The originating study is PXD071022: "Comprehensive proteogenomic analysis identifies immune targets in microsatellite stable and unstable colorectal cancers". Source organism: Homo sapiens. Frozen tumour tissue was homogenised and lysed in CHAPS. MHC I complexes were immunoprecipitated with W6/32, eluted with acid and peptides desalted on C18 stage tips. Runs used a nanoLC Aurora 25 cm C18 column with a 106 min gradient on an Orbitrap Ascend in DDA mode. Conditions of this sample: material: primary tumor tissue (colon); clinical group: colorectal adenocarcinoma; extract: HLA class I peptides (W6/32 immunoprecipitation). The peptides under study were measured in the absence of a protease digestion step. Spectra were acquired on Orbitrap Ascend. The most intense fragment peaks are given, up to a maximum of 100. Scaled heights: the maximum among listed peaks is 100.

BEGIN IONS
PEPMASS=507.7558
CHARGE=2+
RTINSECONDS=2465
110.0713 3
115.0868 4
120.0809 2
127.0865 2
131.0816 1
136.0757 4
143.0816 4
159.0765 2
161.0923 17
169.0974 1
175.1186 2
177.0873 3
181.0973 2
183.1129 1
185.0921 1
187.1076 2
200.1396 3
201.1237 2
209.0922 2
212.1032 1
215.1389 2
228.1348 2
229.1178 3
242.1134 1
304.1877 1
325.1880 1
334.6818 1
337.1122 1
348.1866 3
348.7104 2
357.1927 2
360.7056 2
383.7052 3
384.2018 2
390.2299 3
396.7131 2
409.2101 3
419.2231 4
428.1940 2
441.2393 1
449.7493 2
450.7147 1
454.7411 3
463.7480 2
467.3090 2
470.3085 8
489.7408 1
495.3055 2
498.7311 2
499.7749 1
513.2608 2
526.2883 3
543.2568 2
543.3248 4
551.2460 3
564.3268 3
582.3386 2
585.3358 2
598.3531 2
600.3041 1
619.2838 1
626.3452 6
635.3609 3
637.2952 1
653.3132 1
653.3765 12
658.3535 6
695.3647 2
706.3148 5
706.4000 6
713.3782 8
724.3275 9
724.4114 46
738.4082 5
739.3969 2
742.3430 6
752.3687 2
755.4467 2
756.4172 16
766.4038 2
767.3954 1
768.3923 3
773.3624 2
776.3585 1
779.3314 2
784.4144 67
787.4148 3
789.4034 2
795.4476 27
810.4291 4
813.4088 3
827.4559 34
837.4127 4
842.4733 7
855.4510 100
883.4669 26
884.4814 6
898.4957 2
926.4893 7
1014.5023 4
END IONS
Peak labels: 187.11 y2, 543.32 y5, 658.35 y6, 883.47 y8, 169.10 y2-H2O, 526.29 y5-NH3, 768.39 y7-H2O, 1014.50 precursor
Proposed peptide: MPQDLRSPA
Match confidence: probable
Modifications: none | Theoretical neutral mass: 1013.4964 Da | Precursor error: +0.6 ppm | Bond coverage: 4 of 8 | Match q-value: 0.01 | From protein: Small glutamine-rich tetratricopeptide repeat-containing protein alpha (SGTA, O43765) | Position in protein: 71-79 | Stretches of unproven order: P2-Q3, L5-S7, P8-A9